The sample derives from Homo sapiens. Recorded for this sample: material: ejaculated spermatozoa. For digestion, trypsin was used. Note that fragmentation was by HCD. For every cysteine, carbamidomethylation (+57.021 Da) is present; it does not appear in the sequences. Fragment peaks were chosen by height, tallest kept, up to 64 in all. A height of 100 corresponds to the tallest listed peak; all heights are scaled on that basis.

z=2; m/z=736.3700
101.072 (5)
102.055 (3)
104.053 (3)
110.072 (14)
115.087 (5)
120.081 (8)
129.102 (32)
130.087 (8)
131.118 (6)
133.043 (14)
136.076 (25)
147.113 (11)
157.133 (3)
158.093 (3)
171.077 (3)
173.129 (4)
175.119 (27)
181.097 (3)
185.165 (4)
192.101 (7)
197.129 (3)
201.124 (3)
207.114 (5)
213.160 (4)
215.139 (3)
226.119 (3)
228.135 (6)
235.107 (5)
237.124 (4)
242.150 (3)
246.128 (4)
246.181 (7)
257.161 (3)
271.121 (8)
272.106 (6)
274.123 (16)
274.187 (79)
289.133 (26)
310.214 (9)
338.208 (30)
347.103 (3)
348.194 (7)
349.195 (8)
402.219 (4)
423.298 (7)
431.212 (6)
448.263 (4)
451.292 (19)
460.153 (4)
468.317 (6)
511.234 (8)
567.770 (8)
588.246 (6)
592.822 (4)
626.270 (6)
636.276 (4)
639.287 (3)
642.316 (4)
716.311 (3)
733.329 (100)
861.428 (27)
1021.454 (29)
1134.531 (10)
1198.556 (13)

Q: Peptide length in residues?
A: 12 amino acid residues.

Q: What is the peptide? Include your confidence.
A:
* (pyro)-QLILCKPSCDVR 0.99

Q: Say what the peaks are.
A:
mz,ion
175.119,y1 +R
274.187,y2 +V
636.276,y5 +SCD
733.329,y6 +P
861.428,y7 +K
431.212,y7^2
1021.454,y8 +C
511.234,y8^2
1134.531,y9 +L
567.770,y9^2
338.208,b3 +(pyro)-QLI
451.292,b4 +L
1198.556,b10
158.093,y1-NH3
257.161,y2-NH3
207.114,b2-H2O
197.129,a2
310.214,a3
423.298,a4
246.128,internal-LC-CO
274.123,internal-LC
289.133,internal-CK
402.219,internal-LCK
460.153,internal-PSCD
101.072,immonium Q
133.043,immonium C(cam)

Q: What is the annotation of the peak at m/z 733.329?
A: m/z 733.329 is y6: the last 6 residues (PSCDVR), charge 1+.

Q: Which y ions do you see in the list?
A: y1, y2, y5, y6, y7, y8 and y9.

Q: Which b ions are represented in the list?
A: b3, b4 and b10.

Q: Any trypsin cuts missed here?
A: There are none.